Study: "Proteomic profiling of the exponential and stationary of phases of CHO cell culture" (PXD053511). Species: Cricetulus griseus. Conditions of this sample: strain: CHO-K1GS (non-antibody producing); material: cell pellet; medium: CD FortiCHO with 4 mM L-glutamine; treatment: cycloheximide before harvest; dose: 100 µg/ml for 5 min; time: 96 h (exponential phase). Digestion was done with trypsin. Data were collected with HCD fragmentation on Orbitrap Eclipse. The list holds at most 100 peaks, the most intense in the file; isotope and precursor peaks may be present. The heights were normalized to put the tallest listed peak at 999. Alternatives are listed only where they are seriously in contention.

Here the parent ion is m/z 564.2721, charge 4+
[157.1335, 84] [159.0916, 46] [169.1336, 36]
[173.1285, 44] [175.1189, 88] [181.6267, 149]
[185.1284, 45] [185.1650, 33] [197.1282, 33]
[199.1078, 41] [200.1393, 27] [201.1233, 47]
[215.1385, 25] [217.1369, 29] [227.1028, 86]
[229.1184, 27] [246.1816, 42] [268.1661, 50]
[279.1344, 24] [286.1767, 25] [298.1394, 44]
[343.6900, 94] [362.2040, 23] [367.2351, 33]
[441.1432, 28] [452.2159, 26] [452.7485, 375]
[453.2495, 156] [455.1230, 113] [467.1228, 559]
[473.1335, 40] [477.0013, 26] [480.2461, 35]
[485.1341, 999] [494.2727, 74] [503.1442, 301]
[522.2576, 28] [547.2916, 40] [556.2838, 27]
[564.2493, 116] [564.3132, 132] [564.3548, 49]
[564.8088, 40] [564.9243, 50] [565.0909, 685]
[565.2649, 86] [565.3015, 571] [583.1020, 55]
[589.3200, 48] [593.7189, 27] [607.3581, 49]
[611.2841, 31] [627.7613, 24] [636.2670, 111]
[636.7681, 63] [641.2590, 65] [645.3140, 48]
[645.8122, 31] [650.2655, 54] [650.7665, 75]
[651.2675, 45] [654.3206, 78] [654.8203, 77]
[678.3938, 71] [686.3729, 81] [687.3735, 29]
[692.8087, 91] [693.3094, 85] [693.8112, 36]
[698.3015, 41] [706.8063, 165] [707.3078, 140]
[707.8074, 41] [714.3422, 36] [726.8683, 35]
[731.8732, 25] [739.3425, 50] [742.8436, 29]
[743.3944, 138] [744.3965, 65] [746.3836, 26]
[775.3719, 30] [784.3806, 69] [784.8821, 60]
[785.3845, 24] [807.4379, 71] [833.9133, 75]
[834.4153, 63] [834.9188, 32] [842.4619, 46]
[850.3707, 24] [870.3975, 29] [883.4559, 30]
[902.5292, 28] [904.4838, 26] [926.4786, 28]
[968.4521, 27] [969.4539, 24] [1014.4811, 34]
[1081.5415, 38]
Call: no peptide assigned
Precursor neutral mass: 2253.059 Da